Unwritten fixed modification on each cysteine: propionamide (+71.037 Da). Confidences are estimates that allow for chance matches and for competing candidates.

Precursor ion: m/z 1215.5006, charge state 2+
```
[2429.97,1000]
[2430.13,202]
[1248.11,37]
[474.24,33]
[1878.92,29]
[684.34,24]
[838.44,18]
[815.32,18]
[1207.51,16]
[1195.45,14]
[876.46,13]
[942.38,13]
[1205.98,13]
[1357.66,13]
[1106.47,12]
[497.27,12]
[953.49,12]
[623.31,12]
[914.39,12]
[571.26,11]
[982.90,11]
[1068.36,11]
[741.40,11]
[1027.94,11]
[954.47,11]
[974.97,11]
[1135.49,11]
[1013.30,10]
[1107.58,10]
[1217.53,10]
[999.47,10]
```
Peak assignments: 815.32 b8; 942.38 y8; 571.26 b6
Likeliest peptide: GGGVHYEDACGELEFGDDETMK, 60% or something unlisted, 40%
Measured neutral mass: 2428.987 Da

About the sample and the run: Species sampled: Homo sapiens. Sample conditions: material: cerebral cortex; clinical group: chronic traumatic encephalopathy; extract: sarkosyl-insoluble fraction. Enzyme: trypsin. Run on timsTOF Pro.